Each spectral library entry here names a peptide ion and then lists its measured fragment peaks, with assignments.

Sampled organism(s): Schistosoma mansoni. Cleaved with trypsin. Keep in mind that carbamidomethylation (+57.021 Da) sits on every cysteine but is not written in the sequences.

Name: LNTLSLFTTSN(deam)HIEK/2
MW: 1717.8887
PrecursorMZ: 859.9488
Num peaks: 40
120.081 63 imm(F)
129.102 100 y1-H2O
130.086 37 y1-NH3
136.075 71
147.113 46 y1
173.129 27
175.119 77
181.097 23
183.113 23
200.139 21 a2
201.124 38
215.139 24
216.098 41
228.134 76 b2
251.149 21
288.202 25
311.172 46 b3-H2O
315.167 20
317.175 23
329.181 49 b3
489.184 45
526.295 28 y4
747.094 20
779.358 29
802.373 23
853.422 20
926.419 33
930.450 25 y8
962.422 21
1023.516 25
1074.498 41
1077.529 28 y9
1078.514 21
1152.576 22
1277.635 40 y11
1286.692 24
1315.648 20
1431.663 19
1701.848 33
1720.871 86
Certainty: very likely, 95%

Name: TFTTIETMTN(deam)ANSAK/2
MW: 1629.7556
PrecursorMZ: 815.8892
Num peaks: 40
120.081 42 imm(F)
129.102 31 y1-H2O
130.086 16 y1-NH3
136.076 22
147.113 20 y1
173.128 13
175.119 72
185.092 22
187.144 14 internal TI-CO
201.123 13 y2-NH3
215.139 15 internal TI
221.128 100 a2
243.134 14 internal IE
249.123 51 b2
260.138 15
271.176 17
282.180 12
288.134 38
288.203 14
305.182 19 y3
332.161 24 b3-H2O
401.286 23
415.198 26
417.176 51
419.225 16 y4
420.206 14
433.209 23 b4-H2O
490.262 20 y5
497.283 18
530.263 22
605.293 24 y6
706.341 21 y7
773.429 48
938.436 19 y9
940.430 13
1053.506 23
1067.472 37 y10
1171.567 23
1604.804 18
1630.852 34
Certainty: very likely, 95%